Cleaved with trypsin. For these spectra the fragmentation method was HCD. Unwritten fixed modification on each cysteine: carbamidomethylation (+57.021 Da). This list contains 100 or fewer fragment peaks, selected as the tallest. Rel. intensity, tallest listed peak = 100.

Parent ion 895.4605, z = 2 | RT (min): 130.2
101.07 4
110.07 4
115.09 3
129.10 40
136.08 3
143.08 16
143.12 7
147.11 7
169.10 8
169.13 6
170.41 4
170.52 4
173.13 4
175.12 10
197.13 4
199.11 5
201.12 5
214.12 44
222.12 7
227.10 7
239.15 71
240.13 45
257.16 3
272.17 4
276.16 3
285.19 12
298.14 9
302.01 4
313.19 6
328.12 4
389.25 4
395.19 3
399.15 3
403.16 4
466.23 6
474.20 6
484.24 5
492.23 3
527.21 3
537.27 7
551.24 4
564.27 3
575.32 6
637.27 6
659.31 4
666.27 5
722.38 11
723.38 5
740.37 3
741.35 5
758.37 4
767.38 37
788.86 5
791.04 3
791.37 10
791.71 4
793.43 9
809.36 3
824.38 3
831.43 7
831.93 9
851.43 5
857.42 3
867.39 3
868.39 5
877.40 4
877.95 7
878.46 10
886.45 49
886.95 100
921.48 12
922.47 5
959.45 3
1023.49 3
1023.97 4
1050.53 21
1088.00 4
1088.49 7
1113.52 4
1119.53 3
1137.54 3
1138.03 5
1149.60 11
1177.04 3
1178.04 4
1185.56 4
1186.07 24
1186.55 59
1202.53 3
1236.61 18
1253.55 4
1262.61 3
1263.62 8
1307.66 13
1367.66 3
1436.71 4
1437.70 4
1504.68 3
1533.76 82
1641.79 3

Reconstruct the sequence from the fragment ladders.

Precursor m/z = 895.4605, charge = 2+, neutral mass = 1788.906 Da.

y series, C-terminal residue first, counted from water plus a proton (19.018):
y1 175.12: +156.10 = R
y3 389.25: +214.13 = perhaps L/I + T (order unknown)
y? 575.32: +186.07 = perhaps W, or A + D, or E + G (order unknown)
y? 722.38: +147.06 = F
y? 793.43: +71.05 = A
y? 921.48: +128.05 = Q
y? 1050.53: +129.05 = E
y? 1149.60: +99.07 = V
y? 1236.61: +87.01 = S
y? 1307.66: +71.05 = A
y? 1436.71: +129.05 = E
y? 1533.76: +97.05 = P
MH+ minus the last y ion: 256.15 = perhaps K + Q (order unknown)

Combined: [gap 256.15]PEASVEQAF[gap 186.07][gap 214.13]R. These steps give only the mass of each gap.

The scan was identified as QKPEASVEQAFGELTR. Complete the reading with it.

- QK: calculated 256.154, observed 256.15
- GE: calculated 186.064, observed 186.07
- LT: calculated 214.132, observed 214.13
Calculated mass 1788.901 Da; observed 1788.906 Da.

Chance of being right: 0.99
Matched peaks: 175.12 is y1, 389.25 is y3, 575.32 is y5, 722.38 is y6, 793.43 is y7, 921.48 is y8, 1050.53 is y9, 1149.60 is y10, 1236.61 is y11, 1307.66 is y12, 1436.71 is y13, 1533.76 is y14, 767.38 is y14 2+, 831.43 is y15 2+, 257.16 is b2, 758.37 is y14-H2O 2+, 239.15 is b2-H2O, 240.13 is b2-NH3, 466.23 is b4-NH3, 537.27 is b5-NH3, 723.38 is b7-NH3, 851.43 is b8-H2O, 101.07 is a1, 886.45 is precursor-H2O 2+, 886.95 is precursor-NH3 2+, 199.11 is internal PE-CO, 227.10 is internal PE, 298.14 is internal PEA, 484.24 is internal PEASV, 831.93 is y15 2+ M+1